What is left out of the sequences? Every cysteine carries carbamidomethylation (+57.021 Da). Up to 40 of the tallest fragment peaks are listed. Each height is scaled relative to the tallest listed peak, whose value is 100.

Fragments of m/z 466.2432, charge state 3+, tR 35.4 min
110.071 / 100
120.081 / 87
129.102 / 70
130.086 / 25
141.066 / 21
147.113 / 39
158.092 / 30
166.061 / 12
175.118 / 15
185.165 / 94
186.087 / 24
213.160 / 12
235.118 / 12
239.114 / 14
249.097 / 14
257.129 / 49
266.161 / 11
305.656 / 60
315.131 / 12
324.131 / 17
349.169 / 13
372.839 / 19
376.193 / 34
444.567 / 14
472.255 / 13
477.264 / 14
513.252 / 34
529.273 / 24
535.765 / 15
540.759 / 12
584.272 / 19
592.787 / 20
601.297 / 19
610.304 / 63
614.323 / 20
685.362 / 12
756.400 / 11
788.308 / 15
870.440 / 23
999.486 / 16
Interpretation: VINAENAAHKSDK
Confidence: 99%
Mods: none; Chemical formula: C58H97N19O21; Theoretical neutral mass: 1395.7106 Da; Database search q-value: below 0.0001; Protein match: Signal-induced proliferation-associated 1-like protein 3 (Sipa1l3, G3X9J0); Residues: 794-806; Observed mass: 1395.708 Da; Order not fixed by the main ion series: V1-I2, S11-D12
Matched peaks: 110.071: Imm-H, 185.165: a2, 129.102: y1-H2O, 147.113: y1, 130.086: y1-NH3, 870.440: y8, 592.787: y11 2+, 614.323: y5, 584.272: y11-NH3 2+, 999.486: y9, 535.765: y10 2+, 477.264: y4, 349.169: y3, 213.160: b2, 685.362: y6, 315.131: int. NAE, 756.400: y7

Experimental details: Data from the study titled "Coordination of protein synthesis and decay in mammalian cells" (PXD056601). In terms of species, the sample is from Mus musculus. Proteolytic enzyme: trypsin. MS/MS on Orbitrap Exploris 480, fragmentation by HCD.